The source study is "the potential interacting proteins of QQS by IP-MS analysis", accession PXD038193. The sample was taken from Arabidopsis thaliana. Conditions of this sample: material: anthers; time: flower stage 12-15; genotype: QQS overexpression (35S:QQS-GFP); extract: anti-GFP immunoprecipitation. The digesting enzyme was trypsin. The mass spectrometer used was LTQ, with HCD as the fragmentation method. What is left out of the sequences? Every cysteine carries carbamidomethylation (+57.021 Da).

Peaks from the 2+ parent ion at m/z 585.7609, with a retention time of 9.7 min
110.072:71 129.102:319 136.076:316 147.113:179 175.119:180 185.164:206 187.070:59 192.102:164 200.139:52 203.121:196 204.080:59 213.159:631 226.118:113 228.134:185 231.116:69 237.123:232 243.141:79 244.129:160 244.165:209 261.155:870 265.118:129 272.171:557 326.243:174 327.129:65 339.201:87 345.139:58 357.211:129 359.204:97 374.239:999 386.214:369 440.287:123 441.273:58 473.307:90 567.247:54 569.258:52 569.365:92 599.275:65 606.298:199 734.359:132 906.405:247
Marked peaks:
175.119: y1 +R
386.214: y4 +PGG
606.298: y6 +GY
734.359: y7 +Q
906.405: y9 +GD
265.118: b2 +YT
237.123: a2
136.076: Imm-Y
Likeliest peptide: YTGDQGYPGGR - 99%
Molecular formula: C50H71N15O18 | Error: -2.5 ppm | Matched intensity: 22% | Backbone bonds with an ion: 5 of 10 | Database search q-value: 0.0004 | Neutral mass: 1169.507 Da